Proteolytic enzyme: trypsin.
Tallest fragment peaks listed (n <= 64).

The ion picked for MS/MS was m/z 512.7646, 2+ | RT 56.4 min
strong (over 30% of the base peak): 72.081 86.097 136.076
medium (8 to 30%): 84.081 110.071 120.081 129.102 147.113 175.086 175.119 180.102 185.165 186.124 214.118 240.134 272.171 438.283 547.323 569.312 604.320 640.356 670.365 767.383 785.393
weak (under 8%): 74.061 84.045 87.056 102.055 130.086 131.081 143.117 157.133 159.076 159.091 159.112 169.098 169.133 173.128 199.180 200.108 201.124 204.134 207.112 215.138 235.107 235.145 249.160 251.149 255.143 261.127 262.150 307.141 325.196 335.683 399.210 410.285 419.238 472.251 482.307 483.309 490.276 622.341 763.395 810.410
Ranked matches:
* ASVYNAFPR, probability 0.99
PTMs: none; Elemental formula: C47H69N13O13; Monoisotopic mass: 1023.5138 Da; Backbone bonds with an ion: 7 of 8; Residues the ladder does not order: A1-S2
Matched peaks:
* 175.12 = y1
* 272.17 = y2
* 419.24 = y3
* 490.28 = y4
* 604.32 = y5
* 767.38 = y6
* 159.08 = b2
* 255.14 = y2-NH3
* 240.13 = b3-H2O
* 131.08 = a2
* 72.08 = immonium V
* 87.06 = immonium N
* 120.08 = immonium F
* 136.08 = immonium Y